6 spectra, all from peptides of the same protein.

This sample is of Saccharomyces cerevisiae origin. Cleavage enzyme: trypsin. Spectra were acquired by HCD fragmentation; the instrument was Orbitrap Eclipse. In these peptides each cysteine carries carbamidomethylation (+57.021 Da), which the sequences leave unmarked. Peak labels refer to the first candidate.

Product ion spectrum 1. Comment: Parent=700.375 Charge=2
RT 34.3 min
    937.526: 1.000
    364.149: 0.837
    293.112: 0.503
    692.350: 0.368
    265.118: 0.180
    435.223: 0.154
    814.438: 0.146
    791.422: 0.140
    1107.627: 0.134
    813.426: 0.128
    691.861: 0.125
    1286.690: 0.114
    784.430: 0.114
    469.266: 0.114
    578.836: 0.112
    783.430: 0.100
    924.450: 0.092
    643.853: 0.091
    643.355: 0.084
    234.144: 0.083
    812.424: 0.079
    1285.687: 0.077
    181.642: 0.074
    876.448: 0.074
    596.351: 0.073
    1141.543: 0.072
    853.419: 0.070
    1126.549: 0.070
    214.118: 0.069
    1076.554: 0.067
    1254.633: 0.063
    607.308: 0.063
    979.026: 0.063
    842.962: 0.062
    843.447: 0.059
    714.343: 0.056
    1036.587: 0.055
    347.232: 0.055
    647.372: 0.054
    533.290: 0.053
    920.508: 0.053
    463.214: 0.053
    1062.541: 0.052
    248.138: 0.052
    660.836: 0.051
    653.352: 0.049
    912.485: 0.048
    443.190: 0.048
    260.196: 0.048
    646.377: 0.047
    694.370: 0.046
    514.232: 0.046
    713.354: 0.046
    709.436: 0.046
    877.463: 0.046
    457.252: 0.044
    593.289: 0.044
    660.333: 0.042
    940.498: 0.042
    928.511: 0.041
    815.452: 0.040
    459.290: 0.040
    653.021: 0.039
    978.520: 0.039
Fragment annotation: y4 459.290; y5 596.351; y6 709.436; y8 937.526; y8++ 469.266; y9 1036.587; y10 1107.627; b2 293.112; b3 364.149; b4 463.214; y8-NH3 920.508; a2 265.118; a4 435.223; prec-NH3++ 691.861; internal NV 214.118; internal PMLHNV 692.350
Proposed sequence: YEAVPMLHNVVK (prob. 0.98)

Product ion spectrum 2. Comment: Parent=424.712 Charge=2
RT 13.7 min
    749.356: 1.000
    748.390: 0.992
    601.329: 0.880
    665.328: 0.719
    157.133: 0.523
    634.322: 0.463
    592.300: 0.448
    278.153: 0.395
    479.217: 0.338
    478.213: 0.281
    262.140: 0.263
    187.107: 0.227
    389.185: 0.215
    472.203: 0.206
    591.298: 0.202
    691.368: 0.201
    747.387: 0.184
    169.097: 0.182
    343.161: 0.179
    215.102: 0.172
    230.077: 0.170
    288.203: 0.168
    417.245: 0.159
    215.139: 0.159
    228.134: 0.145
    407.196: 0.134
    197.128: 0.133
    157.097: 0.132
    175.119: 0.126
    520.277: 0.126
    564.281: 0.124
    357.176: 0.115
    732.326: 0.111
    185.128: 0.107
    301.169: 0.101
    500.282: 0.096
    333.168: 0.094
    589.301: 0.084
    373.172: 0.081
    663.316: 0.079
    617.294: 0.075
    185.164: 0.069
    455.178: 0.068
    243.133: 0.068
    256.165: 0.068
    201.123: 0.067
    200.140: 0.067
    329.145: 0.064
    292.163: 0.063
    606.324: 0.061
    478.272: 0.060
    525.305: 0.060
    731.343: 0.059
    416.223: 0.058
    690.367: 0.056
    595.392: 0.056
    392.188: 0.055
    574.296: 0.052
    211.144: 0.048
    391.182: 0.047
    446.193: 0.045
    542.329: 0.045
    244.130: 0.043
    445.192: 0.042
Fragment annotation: y2 278.153; y3 407.196; y4 520.277; y5 634.322; y6 749.356; b2 215.102; b3 329.145; y3-H2O 389.185; y5-NH3 617.294; y6-H2O 731.343; y6-NH3 732.326; a2 187.107; internal DNL 343.161; internal NLE 357.176; internal DNLE 472.203
Proposed sequence: VDNLEMK (prob. 0.99)
Likely interfering peptide: VGVLSEDK (2+), giving b2 157.097; b3 256.165; y2 262.140; y3 391.182; y4 478.213; y5 591.298; y6 690.367; y7 747.387

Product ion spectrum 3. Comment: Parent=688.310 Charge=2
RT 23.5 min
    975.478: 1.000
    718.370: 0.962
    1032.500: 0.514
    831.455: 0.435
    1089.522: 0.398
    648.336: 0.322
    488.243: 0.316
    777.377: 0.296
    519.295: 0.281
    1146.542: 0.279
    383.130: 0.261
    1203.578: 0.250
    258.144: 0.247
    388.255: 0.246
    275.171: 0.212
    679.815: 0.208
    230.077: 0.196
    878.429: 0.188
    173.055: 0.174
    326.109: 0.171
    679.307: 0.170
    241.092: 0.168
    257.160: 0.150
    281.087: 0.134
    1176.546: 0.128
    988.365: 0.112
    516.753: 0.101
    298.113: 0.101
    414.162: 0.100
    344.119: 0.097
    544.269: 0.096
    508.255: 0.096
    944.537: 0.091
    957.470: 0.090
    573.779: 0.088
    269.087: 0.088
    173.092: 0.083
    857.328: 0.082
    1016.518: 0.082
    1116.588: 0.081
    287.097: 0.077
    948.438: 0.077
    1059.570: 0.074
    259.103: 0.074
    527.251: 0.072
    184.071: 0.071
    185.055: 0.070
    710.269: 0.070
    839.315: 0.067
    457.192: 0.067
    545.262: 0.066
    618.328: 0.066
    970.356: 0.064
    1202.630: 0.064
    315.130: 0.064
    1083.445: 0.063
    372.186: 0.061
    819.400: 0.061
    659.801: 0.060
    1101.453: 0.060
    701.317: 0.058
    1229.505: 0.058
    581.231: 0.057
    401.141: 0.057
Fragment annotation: y2 275.171; y3 388.255; y4 519.295; y5 648.336; y6 777.377; y7 878.429; y8 975.478; y8++ 488.243; y9 1032.500; y9++ 516.753; y10 1089.522; y10++ 545.262; y11 1146.542; y11++ 573.779; y13++ 659.801; b2 173.055; b3 230.077; b4 287.097; b5 344.119; b6 401.141; b10 857.328; b11 988.365; b12 1101.453; b13 1229.505; y2-H2O 257.160; y2-NH3 258.144; y8-H2O 957.470; b4-H2O 269.087; b5-H2O 326.109; b6-H2O 383.130; b8-H2O 581.231; b9-H2O 710.269; b10-H2O 839.315; b11-H2O 970.356; b12-H2O 1083.445; a4 259.103; prec-H2O++ 679.307; internal PTEE 457.192; internal PTEEML 701.317
Proposed sequence: GDGGGGPTEEMLQK (prob. 0.99)

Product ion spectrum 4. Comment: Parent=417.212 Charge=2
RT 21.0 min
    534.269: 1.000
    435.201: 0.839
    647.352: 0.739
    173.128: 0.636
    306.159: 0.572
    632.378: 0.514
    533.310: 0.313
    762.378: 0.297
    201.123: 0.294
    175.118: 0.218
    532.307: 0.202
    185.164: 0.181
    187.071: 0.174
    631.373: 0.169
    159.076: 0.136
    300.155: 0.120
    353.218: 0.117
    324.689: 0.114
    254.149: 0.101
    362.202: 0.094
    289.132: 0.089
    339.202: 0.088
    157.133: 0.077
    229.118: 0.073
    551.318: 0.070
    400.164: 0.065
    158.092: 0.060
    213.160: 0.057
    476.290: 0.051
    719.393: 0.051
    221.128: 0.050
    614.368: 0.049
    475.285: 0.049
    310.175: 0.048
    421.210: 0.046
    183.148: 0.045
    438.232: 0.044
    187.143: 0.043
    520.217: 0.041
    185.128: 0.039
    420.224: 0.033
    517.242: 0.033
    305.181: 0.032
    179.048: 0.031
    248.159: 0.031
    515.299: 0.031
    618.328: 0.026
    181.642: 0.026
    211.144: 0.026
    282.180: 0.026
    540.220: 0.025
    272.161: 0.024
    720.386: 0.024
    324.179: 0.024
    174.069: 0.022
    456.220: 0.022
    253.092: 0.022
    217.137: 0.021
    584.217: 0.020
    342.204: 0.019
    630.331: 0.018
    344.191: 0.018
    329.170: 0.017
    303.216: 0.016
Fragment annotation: y1 175.118; y2 306.159; y3 435.201; y4 534.269; y5 647.352; y5++ 324.179; y6 762.378; b2 187.071; b3 300.155; y1-NH3 158.092; y2-NH3 289.132; y4-NH3 517.242; y5-NH3 630.331; a2 159.076; a3 272.161; internal LV-CO 185.164; internal DL-CO 201.123; internal LV 213.160; internal DL 229.118; internal LVE 342.204
Proposed sequence: ADLVEMR (prob. 0.99)

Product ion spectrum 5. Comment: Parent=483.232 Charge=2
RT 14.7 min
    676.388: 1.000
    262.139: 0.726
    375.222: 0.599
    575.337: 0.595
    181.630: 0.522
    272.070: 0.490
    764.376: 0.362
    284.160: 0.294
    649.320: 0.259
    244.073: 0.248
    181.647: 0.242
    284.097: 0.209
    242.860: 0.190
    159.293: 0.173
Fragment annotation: y2 262.139; y3 375.222; y5 575.337; y6 676.388; b2-H2O 272.070
Proposed sequence: ECTSLIDK (prob. 0.99)

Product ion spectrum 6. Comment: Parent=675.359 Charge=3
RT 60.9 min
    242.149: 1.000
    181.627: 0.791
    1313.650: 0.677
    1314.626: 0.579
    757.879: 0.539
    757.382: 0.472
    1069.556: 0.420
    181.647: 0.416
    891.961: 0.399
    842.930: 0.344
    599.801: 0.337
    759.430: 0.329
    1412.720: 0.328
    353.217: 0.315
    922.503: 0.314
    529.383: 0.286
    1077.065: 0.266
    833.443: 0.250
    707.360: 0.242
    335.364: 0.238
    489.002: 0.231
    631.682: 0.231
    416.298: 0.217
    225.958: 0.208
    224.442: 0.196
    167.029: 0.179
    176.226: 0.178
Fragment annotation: y3 416.298; y4 529.383; y6 759.430; y7 922.503; y8 1069.556; y9++ 599.801; y10 1313.650; y11 1412.720; y12++ 757.382; y15++ 891.961; b2 242.149; y14-H2O++ 833.443; y12++ isotope 757.879
Proposed sequence: LQVGITVDEFYDDILKR (prob. 0.99)

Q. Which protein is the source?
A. Alpha-mannosidase (AMS1, P22855).

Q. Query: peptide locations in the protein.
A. GDGGGGPTEEMLQK (501-514), LQVGITVDEFYDDILKR (532-548), YEAVPMLHNVVK (640-651), ECTSLIDK (652-659), ADLVEMR (670-676), VDNLEMK (1042-1048).

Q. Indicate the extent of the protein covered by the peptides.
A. 65/1083 residues (6%).